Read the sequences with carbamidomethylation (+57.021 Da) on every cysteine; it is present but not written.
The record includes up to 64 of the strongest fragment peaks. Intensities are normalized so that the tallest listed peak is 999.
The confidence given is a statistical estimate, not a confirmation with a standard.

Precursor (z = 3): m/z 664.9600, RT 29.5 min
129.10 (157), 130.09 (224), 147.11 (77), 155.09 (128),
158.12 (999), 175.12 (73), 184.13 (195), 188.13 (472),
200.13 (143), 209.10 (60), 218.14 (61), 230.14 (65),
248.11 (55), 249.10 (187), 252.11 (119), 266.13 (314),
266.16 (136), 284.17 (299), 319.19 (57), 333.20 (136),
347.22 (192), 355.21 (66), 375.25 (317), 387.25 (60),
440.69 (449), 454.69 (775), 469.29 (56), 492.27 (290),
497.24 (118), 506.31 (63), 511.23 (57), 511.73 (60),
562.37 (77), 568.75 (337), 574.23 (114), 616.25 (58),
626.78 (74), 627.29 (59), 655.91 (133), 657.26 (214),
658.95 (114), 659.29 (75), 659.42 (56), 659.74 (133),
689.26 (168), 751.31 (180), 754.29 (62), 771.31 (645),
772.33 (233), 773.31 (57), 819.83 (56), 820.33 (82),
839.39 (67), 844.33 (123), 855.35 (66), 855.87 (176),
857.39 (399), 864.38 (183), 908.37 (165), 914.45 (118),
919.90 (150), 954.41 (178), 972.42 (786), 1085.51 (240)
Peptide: HQEFDNHIN[Deamidated]SYDHAHK
Estimated confidence: 99%
Modifications: deamidation on N9; Molecular formula: C86H117N27O29; Calculated mass: 1991.8511 Da; Bonds covered: 10 of 15
Interpreted peaks: [(129.10, "y1-H2O"), (130.09, "y1-NH3"), (147.11, "y1"), (209.10, "int(HA)"), (248.11, "b2-H2O"), (249.10, "b2-NH3"), (252.11, "int(NH)"), (266.13, "b2"), (266.16, "y2-H2O"), (284.17, "y2"), (355.21, "y3"), (454.69, "b7^2"), (492.27, "y4"), (511.23, "b8^2"), (511.73, "b8^2 M+1"), (568.75, "b9^2"), (657.26, "b5"), (658.95, "precursor-H2O^3"), (659.29, "precursor-NH3^3"), (751.31, "b12^2"), (754.29, "b6-NH3"), (771.31, "b6"), (819.83, "b13^2"), (820.33, "b13^2 M+1"), (839.39, "y7-H2O"), (855.35, "b14^2"), (855.87, "y14-NH3^2"), (857.39, "y7"), (864.38, "y14^2"), (908.37, "b7"), (919.90, "y15-NH3^2"), (954.41, "y8-H2O"), (972.42, "y8"), (1085.51, "y9")]

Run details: Organism of origin: Homo sapiens. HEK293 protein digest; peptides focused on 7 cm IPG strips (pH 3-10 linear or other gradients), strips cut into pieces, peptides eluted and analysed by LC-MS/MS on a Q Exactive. Recorded for this sample: run type: fraction series; strain: HEK293; material: cells; dose: 250 µg peptide; fraction: 04. Digestion enzyme: trypsin. The method of fragmentation was HCD.